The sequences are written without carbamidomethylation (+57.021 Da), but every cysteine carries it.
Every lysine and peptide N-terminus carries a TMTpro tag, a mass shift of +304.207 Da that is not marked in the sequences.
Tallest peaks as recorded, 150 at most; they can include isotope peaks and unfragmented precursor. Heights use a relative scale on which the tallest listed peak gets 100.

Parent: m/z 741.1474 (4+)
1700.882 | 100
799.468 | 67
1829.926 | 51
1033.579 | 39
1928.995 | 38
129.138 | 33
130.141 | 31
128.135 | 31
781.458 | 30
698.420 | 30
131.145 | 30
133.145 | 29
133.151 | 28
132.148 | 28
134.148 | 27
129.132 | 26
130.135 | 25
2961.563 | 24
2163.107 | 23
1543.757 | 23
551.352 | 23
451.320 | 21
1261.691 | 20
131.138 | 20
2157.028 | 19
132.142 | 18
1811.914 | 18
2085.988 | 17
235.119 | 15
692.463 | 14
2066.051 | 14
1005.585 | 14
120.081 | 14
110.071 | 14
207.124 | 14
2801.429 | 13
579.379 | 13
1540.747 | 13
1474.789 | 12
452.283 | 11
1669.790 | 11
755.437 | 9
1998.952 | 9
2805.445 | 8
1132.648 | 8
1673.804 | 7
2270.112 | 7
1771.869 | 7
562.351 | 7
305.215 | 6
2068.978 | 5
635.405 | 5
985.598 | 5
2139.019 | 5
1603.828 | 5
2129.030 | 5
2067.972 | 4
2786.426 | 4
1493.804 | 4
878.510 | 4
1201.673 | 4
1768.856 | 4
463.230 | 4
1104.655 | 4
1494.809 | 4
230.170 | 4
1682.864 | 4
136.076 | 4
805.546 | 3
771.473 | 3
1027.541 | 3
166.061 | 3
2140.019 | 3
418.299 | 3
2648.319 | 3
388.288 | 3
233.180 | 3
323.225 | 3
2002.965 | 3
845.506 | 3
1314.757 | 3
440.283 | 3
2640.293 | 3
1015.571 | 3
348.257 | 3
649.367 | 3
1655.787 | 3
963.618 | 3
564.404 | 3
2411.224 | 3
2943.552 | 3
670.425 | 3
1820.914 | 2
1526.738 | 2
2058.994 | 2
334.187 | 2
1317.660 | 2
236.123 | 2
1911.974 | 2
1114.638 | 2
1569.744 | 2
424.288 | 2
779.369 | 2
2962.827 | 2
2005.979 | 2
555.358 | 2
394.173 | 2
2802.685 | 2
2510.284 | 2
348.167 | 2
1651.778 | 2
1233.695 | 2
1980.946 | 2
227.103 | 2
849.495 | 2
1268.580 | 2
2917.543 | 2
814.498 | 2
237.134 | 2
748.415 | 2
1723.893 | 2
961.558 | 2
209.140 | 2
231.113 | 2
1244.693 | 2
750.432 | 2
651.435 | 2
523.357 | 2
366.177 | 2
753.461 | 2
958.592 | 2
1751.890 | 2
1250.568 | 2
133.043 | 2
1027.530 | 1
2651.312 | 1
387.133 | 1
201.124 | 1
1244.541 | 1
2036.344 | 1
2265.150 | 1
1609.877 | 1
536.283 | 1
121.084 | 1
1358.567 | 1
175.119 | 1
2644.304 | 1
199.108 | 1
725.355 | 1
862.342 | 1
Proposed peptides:
* FVFTPHVEPECLSESAILQK plus a sodium ion in place of a proton (+21.982 Da), site not determined (0.90)
Protein match: Fatty acid synthase (Fasn, P12785) | Location: 1118-1137 | Precursor neutral mass: 2960.560 Da
Labelled peaks: 451.320: y1 +K | 579.379: y2 +Q | 692.463: y3 +L | 805.546: y4 +I | 963.618: y6 +SA | 1114.638: y7 +E(na) | 1201.673: y8 +S | 1314.757: y9 +L | 1474.789: y10 +C | 1603.828: y11 +E | 1700.882: y12 +P | 1829.926: y13 +E | 1928.995: y14 +V | 2066.051: y15 +H | 2163.107: y16 +P | 2411.224: y18 +FT | 2510.284: y19 +V | 452.283: b1 +F | 551.352: b2 +V | 698.420: b3 +F | 799.468: b4 +T | 1033.579: b6 +PH | 1132.648: b7 +V | 1261.691: b8 +E | 1998.952: b14 | 2085.988: b15 +S | 2157.028: b16 +A | 2270.112: b17 +I | 562.351: y2-NH3 | 649.367: y9-NH3^2 | 1682.864: y12-H2O | 1811.914: y13-H2O | 1911.974: y14-NH3 | 781.458: b4-H2O | 878.510: b5-H2O | 1015.571: b6-H2O | 1980.946: b14-H2O | 2067.972: b15-H2O | 2139.019: b16-H2O | 424.288: a1 | 523.357: a2 | 670.425: a3 | 771.473: a4 | 1005.585: a6 | 1104.655: a7 | 1233.695: a8 | 2129.030: a16 | 2961.563: precursor | 199.108: internal TP | 201.124: internal LS | 207.124: internal PH-CO | 209.140: internal HV-CO | 227.103: internal EP | 235.119: internal PH | 237.134: internal HV | 334.187: internal PHV | 348.167: internal HVE-H2O | 366.177: internal HVE | 387.133: internal PEC | 463.230: internal PHVE | 110.071: immonium H | 120.081: immonium F | 133.043: immonium C(cam) | 305.215: tag ion | 128.135: reporter ion | 129.132: reporter ion | 129.138: reporter ion | 130.135: reporter ion | 130.141: reporter ion | 131.138: reporter ion | 131.145: reporter ion | 132.142: reporter ion | 132.148: reporter ion | 133.145: reporter ion | 133.151: reporter ion | 134.148: reporter ion | 121.084: immonium F isotope | 236.123: internal PH isotope | 2068.978: b15-H2O isotope | 2140.019: b16-H2O isotope

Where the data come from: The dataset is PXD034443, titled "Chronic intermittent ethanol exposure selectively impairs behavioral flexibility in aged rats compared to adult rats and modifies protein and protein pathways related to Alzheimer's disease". In terms of species, the sample is from Rattus norvegicus. Sample details: material: hippocampus; time: aged (70 weeks old at start); tmt mix: ethanol gavage and water gavage rats; fraction: 8. Proteolytic enzyme: trypsin. Acquisition was done on Q Exactive HF.